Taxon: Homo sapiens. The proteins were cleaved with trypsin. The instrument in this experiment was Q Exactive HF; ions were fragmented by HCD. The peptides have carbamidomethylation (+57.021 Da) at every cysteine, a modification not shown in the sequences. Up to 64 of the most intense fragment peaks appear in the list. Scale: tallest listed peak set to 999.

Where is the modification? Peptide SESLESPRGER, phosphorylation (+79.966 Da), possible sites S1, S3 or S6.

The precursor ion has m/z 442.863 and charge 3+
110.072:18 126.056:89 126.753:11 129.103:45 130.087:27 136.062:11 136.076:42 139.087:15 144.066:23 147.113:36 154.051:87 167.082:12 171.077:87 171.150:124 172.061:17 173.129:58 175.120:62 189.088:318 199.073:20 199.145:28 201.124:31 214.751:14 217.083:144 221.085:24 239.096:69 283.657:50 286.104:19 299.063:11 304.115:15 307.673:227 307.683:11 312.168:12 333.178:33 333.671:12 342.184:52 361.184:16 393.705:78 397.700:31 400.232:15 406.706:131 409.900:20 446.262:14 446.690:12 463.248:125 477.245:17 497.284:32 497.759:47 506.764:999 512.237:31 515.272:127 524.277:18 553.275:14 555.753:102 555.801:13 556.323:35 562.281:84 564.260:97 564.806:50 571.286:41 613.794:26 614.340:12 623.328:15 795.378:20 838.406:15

The assignment to S6 agrees with b3 at 304.115 and y8^2+ at 512.237, while the assignment to S3 does not. The evidence from b2 at 217.083, y8^2+ at 512.237 and y9^2+ at 555.753 fits S6 and not S1. The peptide is SESLES[+79.9663]PRGER, with the modification on S6.

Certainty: 99%
Annotated peaks: 173.129 is int(SL-CO); 175.120 is y1; 189.088 is a2; 199.073 is b2-H2O; 201.124 is int(SL); 217.083 is b2; 286.104 is b3-H2O; 304.115 is b3; 307.673 is y5^2+; 342.184 is y6-H3PO4^2+; 361.184 is y3; 406.706 is y7-H3PO4^2+; 446.690 is y7-H2O^2+; 463.248 is y8-H3PO4^2+; 506.764 is y9-H3PO4^2+; 512.237 is y8^2+; 555.753 is y9^2+; 571.286 is y10-H3PO4^2+; 614.340 is y5